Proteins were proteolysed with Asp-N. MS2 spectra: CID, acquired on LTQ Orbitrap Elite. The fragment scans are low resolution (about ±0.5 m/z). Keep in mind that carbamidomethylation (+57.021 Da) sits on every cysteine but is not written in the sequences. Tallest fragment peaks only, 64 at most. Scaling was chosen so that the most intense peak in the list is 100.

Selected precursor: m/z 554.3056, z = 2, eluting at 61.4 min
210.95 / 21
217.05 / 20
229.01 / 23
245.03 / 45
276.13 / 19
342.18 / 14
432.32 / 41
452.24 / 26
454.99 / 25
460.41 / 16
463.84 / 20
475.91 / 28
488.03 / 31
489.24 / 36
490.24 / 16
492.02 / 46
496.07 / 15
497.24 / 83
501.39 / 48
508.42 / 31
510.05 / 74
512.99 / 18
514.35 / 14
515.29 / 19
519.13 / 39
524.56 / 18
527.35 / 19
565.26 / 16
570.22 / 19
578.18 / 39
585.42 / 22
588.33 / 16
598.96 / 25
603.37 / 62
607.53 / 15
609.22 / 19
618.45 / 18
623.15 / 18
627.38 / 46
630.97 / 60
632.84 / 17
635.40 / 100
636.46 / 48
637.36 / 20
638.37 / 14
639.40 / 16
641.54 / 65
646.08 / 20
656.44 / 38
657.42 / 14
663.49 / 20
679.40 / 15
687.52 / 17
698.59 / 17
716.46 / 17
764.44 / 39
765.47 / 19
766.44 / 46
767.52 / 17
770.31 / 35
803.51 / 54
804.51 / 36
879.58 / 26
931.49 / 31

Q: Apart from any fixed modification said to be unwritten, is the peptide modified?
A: None.

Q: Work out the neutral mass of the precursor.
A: Result 1106.597 Da; calc: (m/z − 1.00728) × 2.

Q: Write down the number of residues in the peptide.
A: 10 amino acid residues.

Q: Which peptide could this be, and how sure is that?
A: DEVKAIFKSA
Confidence in the match: near certain

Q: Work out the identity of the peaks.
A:
y4	452.24
y5	565.26
y7	764.44
y8++	432.32
b2	245.03
b6	656.44
b7	803.51
b8	931.49
b9++	510.05
b6-NH3	639.40
a2	217.05
b6 M+1	657.42
y7 M+1	765.47
b7 M+1	804.51

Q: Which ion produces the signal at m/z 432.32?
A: The m/z 432.32 peak is y8++, meaning the last 8 residues (VKAIFKSA), charge 2+.

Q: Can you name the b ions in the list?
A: b2, b6, b7, b8 and b9.